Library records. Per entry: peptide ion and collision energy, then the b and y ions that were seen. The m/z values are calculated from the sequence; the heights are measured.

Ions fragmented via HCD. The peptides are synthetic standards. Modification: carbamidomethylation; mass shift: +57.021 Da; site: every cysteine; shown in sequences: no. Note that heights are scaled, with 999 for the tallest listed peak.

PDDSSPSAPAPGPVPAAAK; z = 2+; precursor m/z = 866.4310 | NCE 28
147.113 48 y1
213.087 77 b2
289.187 44 y3
328.114 250 b3
415.146 84 b4
457.277 452 y5
502.178 266 b5
615.846 102 y14^2
659.362 80 y15^2
686.263 58 b7
757.300 254 b8
807.472 519 y9
878.509 55 y10
925.390 197 b10
975.562 999 y11
1046.599 116 y12
1133.631 74 y13
1230.684 538 y14
1275.585 169 b14
1317.716 54 y15

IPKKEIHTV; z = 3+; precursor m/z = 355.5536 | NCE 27
110.071 9 imm H
118.086 22 y1
219.134 118 y2
356.193 46 y3
363.711 12 y6^2
423.763 15 b7^2
427.758 107 y7^2
469.277 32 y4
474.287 16 b8^2
476.285 999 y8^2
596.377 23 b5
598.320 34 y5
726.414 254 y6
854.509 71 y7

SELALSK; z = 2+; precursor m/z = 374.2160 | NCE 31
147.113 230 y1
217.082 787 b2
234.145 909 y2
266.179 17 y5^2
330.166 80 b3
347.229 433 y3
401.203 16 b4
418.266 570 y4
531.350 999 y5
660.393 116 y6

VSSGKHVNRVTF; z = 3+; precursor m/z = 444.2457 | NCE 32
166.086 195 y1
187.108 95 b2
267.134 104 y2
436.741 362 y7^2
483.267 87 b9^2
500.788 58 y8^2
522.303 63 y4
529.299 150 y9^2
572.815 334 y10^2
596.315 72 b6
616.331 999 y11^2
636.346 388 y5
735.415 557 y6
872.474 716 y7
1057.590 33 y9

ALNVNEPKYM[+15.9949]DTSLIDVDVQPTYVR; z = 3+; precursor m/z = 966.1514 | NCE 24
175.119 75 y1
185.128 57 b2
274.187 81 y2
299.171 238 b3
318.179 13 y5^2
382.208 9 y6^2
398.240 165 b4
437.251 54 y3
512.283 64 b5
538.298 38 y4
538.790 12 y9^2
588.790 17 b10^2
596.304 16 y10^2
635.351 999 y5
641.325 252 b6
646.303 32 b11^2
652.846 23 y11^2
696.827 140 b12^2
740.343 182 b13^2
763.410 541 y6
796.885 195 b14^2
853.427 115 b15^2
862.478 332 y7
866.473 16 b8
910.940 226 b16^2
960.475 123 b17^2
977.505 635 y8
1017.988 92 b18^2
1029.536 20 b9
1067.522 36 b19^2
1076.573 254 y9
1128.564 53 y19^2
1131.552 15 b20^2
1176.572 39 b10
1191.600 667 y10
1193.086 10 y20^2
1250.107 48 y21^2
1291.599 30 b11
1299.641 18 y22^2
1304.684 251 y11
1356.663 12 y23^2
1392.646 43 b12
1417.769 34 y12
1479.678 55 b13
1504.801 25 y13
1592.762 70 b14
1705.847 18 b15

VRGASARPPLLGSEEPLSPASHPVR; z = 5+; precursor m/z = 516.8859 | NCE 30
175.119 77 y1
186.124 23 y3^2
254.653 22 y4^2
255.145 25 y7^3
256.177 23 b2
298.175 184 b9^3
333.688 35 y6^2
349.706 46 b7^2
354.201 499 y10^3
371.240 240 y3
382.214 470 y7^2
398.233 27 b8^2
425.730 550 y8^2
440.230 20 y12^3
482.272 121 y9^2
488.248 52 y14^3
503.301 429 b10^2
508.299 85 y4
530.799 635 y10^2
559.843 305 b11^2
588.354 502 b12^2
595.320 145 y11^2
595.331 145 y5
631.870 360 b13^2
659.841 26 y12^2
666.368 88 y6
696.391 999 b14^2
698.406 31 b7
760.913 709 b15^2
763.421 397 y7
850.453 271 y8
963.537 49 y9

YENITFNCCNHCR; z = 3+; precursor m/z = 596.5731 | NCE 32
175.119 374 y1
293.113 795 b2
335.150 322 y2
407.156 400 b3
472.209 184 y3
510.681 507 y7^2
584.216 441 y8^2
634.740 999 y9^2
691.282 196 y10^2
746.282 204 y5
748.303 410 y11^2
812.824 108 y12^2
906.313 323 y6
1020.356 478 y7
1167.424 238 y8
1268.472 404 y9

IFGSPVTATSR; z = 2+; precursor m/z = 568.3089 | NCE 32
175.119 61 y1
261.160 211 b2
318.181 104 b3
363.199 27 y3
366.206 130 y7^2
405.213 32 b4
409.722 25 y8^2
434.236 44 y4
511.767 12 y10^2
535.283 153 y5
634.352 65 y6
731.405 770 y7
818.437 93 y8
875.458 999 y9
1022.527 252 y10

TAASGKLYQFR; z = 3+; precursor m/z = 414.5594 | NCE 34
173.092 379 b2
175.119 169 y1
244.129 30 b3
322.187 116 y2
427.748 143 y6^2
450.246 224 y3
456.259 145 y7^2
499.775 293 y8^2
535.293 238 y9^2
570.812 94 y10^2
613.309 832 y4
726.393 999 y5
854.488 76 y6
911.510 183 y7
998.542 101 y8